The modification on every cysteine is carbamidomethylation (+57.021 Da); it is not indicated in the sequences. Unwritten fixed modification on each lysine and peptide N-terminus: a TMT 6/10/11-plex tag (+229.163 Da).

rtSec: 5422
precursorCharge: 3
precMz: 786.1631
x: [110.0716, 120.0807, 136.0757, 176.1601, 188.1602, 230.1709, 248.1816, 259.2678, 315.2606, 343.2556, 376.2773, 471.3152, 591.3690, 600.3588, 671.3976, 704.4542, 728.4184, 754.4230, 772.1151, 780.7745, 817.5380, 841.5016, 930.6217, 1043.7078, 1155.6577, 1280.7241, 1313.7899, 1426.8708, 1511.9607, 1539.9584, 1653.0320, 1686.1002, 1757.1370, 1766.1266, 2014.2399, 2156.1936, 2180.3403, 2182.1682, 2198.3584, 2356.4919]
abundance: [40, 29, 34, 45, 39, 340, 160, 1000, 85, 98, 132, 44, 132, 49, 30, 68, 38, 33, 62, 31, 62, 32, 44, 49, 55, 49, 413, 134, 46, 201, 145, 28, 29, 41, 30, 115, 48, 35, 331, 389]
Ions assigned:
- 230.1709: tag ion
- 315.2606: a1
- 343.2556: b1
- 376.2773: y1
- 471.3152: b2
- 591.3690: y3
- 600.3588: b3
- 671.3976: b4
- 704.4542: y4
- 728.4184: b5
- 817.5380: y5
- 841.5016: b6
- 930.6217: y6
- 1043.7078: y7
- 1313.7899: b8
- 1426.8708: b9
- 1511.9607: a10
- 1539.9584: b10
- 1653.0320: b11
- 1686.1002: y11
- 1757.1370: y12
- 1766.1266: b12
- 2014.2399: y14
- 2356.4919: precursor
Candidate peptides:
1. LQEAGIKDILLISQK, almost certain
Formula: C99[13C]12H193N22[15N]3O29
Mass error: -1.5 ppm
Cleavages seen: 12 of 14
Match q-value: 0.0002
Protein match: Glucose-1-phosphate thymidylyltransferase (rmlA, P39629)
Position in protein: 41-55
Species: Bacillus subtilis
Observed mass: 2355.467 Da

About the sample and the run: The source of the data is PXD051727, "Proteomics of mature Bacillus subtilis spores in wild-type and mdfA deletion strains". Sample source (organism): Bacillus subtilis PY79. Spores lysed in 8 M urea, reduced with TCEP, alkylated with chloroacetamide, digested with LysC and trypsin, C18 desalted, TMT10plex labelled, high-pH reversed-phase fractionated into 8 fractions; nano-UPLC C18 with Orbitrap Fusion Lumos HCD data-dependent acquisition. Sample conditions: strain: PY79; material: mature spores; extract: high pH reversed-phase peptide fraction; fraction: 7. Digestion of the proteins employed trypsin.